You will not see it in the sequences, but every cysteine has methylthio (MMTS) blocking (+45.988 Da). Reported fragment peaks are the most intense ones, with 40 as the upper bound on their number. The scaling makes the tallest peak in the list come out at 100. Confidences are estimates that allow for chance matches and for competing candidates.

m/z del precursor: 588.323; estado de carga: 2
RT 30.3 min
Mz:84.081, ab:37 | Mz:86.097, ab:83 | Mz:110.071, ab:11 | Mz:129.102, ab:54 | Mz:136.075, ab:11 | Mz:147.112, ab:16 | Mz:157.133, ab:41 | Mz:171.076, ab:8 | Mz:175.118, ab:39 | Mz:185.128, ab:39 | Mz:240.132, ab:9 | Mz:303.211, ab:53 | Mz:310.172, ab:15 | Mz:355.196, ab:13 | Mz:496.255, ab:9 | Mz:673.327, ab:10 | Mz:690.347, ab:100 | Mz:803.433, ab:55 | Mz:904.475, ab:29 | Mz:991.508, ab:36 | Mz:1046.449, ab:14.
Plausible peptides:
1) LASTIGSQDKR (almost certain)
Formula: C48H86N16O18; Calculated mass: 1174.6306 Da; Share of listed intensity explained: 80%; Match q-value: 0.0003; Source protein: GTP-binding protein RHB1 (RHB1, P25378); Taxon: Saccharomyces cerevisiae
Matched peaks: 690.35 (y6); 86.10 (L/I immonium); 803.43 (y7); 303.21 (y2); 157.13 (a2); 185.13 (b2); 175.12 (y1); 84.08 (K-17 immonium); 991.51 (y9); 904.48 (y8); 355.20 (b4-18); 673.33 (y6-17); 496.26 (y9^2)

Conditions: The biological material was derived from Saccharomyces cerevisiae. The study tests an affinity resin built from a high-affinity ubiquitin-binding domain (OtUBD) for enriching ubiquitylated proteins from budding yeast lysates. One experiment compares OtUBD resin with a control resin under native and denaturing lysis. A second compares OtUBD-enriched ubiquitylomes of wild-type yeast with E3 ligase deletion strains (bre1Δ, pib1Δ) by label-free quantitation. Experimental condition: material: whole cell lysate, affinity pulldown eluate; medium: YPD; time: mid-exponential phase. Protease used: trypsin. Instrument of acquisition: Q Exactive.